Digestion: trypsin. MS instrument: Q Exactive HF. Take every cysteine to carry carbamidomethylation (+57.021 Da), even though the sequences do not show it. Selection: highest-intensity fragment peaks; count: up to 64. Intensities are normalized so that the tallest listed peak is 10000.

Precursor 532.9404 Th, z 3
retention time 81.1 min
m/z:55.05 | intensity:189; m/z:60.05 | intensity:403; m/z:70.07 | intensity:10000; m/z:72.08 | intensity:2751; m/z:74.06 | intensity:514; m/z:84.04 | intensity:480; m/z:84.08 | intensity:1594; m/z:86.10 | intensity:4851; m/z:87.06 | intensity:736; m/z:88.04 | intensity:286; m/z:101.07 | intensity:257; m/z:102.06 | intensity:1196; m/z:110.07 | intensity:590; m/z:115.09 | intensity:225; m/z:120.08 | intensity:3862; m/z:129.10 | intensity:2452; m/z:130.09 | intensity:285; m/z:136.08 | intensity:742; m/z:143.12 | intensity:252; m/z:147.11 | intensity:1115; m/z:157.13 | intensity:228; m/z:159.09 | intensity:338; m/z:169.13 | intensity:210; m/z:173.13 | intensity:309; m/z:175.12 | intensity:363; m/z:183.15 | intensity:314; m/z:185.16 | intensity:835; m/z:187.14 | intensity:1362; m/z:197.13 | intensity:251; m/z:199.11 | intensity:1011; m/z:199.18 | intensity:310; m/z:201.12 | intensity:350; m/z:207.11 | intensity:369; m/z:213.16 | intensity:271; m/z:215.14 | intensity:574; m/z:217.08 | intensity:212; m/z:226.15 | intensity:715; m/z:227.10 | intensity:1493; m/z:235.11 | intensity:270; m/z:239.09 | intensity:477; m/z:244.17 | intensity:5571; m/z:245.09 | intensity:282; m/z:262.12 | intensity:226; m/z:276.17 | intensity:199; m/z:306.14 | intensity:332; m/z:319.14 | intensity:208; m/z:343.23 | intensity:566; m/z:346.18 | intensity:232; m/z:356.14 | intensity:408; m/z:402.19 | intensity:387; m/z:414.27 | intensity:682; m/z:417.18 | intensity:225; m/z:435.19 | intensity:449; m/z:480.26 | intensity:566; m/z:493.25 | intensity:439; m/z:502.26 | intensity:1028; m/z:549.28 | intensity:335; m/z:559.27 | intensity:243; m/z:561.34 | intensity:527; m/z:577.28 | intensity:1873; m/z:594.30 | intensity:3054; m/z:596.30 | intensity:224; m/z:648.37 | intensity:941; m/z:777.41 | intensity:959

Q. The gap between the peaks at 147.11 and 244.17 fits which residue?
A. The gap equals 97.06 and corresponds to proline (P), which has a residue mass of 97.05.

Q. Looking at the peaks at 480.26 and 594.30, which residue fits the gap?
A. Here the gap is 114.04, a match for asparagine (N) with its residue mass of 114.04.

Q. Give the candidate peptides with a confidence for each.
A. KFGFNPEESFAVPK (high, 99%)

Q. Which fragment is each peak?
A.
60.05 → immonium S
70.07 → immonium P
72.08 → immonium V
74.06 → y1^2+
84.04 → immonium E-H2O
84.08 → immonium K-NH3
87.06 → immonium N
102.06 → immonium E
120.08 → immonium F
129.10 → y1-H2O
130.09 → y1-NH3
147.11 → y1
169.13 → int. VP-CO
197.13 → int. VP
199.11 → int. PE-CO
207.11 → int. SF-CO
217.08 → int. ES
226.15 → y2-H2O
227.10 → int. PE
235.11 → int. SF
244.17 → y2
262.12 → int. FN
276.17 → b2
306.14 → int. SFA
319.14 → int. GFN
343.23 → y3
346.18 → b6^2+
356.14 → int. PEE
402.19 → b7-NH3^2+
414.27 → y4
435.19 → int. ESFA
480.26 → b4
493.25 → y9-H2O^2+
502.26 → y9^2+
561.34 → y5
577.28 → b5-NH3
594.30 → b5
648.37 → y6
777.41 → y7

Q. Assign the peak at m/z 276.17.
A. For m/z 276.17, the assignment is b2: the first 2 residues (KF), charge 1+.

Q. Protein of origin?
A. Transketolase (CNAG_07445, J9VL23), residues 280 to 293.

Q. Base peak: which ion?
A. The m/z 70.07 peak is immonium P, meaning the immonium ion of proline.